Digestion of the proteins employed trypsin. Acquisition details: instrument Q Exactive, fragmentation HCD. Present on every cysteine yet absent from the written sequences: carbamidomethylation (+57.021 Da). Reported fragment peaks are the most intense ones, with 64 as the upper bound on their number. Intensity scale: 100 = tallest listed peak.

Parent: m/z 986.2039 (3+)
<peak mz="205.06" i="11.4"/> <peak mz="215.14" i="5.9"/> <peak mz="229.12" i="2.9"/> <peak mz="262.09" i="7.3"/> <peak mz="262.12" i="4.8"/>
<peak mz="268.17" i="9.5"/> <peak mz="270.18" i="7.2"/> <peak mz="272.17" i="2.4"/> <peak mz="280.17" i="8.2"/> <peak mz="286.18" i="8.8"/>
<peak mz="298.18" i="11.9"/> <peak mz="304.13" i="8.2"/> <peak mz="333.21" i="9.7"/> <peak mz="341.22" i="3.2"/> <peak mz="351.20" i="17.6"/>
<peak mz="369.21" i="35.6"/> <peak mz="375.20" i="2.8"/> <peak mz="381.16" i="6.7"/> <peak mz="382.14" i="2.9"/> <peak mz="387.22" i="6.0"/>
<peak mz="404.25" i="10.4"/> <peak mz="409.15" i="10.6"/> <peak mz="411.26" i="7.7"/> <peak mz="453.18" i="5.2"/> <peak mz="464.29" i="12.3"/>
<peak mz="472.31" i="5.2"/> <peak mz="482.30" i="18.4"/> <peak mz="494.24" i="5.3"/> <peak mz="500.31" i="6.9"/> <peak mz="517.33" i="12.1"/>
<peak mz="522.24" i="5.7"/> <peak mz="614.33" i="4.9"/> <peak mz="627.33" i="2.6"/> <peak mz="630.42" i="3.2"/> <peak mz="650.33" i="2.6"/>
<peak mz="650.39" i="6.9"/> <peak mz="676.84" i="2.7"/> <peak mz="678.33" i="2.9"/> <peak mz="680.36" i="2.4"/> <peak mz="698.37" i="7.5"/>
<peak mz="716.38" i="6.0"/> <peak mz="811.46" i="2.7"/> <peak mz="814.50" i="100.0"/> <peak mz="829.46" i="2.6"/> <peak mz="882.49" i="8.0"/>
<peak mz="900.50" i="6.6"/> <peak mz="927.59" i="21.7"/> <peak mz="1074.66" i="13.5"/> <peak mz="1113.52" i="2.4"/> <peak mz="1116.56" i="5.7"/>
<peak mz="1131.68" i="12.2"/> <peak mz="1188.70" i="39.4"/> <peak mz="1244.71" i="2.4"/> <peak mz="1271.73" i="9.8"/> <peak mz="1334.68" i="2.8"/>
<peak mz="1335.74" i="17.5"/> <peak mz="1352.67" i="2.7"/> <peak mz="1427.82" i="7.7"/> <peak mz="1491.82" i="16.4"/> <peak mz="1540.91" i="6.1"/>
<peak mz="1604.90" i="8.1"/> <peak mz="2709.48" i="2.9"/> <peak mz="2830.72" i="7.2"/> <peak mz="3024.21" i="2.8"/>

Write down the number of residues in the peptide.
Number of residues: 29.

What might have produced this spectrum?
ALTTITDLASM(+15.99)FALGVM(+15.99)GGFIPSILASVK (prob. 0.99)

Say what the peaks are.
int M(+15.99)G	205.06
int LT	215.14
int DL	229.12
int M(+15.99)GG	262.09
int GGF	262.12
b3-H2O	268.17
int LGV	270.18
int IPS-H2O	280.17
b3	286.18
int IPS	298.18
int GVM(+15.99)	304.13
y3	333.21
int ALGV	341.22
b4-H2O	369.21
int GGFI	375.20
int SM(+15.99)F	382.14
b4	387.22
y4	404.25
int M(+15.99)GGF	409.15
int IPSI	411.26
int ASM(+15.99)F	453.18
a5	472.31
b5-H2O	482.30
b5	500.31
y5	517.33
y6	630.42
b7-H2O	698.37
b7	716.38
b8-H2O	811.46
y8	814.50
b8	829.46
b9-H2O	882.49
b9	900.50
y9	927.59
y10	1074.66
b11-H2O	1116.56
y11	1131.68
y12	1188.70
y13-CH4SO	1271.73
b13-H2O	1334.68
y13	1335.74
b13	1352.67
y15-CH4SO	1427.82
y15	1491.82
y16-CH4SO	1540.91
y16	1604.90

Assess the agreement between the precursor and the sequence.
The mass error is +6.7 ppm, as the calculated m/z is 986.1973.

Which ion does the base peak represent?
The identity of the m/z 814.50 peak is y8: the last 8 residues (PSILASVK), charge 1+.

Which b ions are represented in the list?
b3, b4, b5, b7, b8, b9 and b13.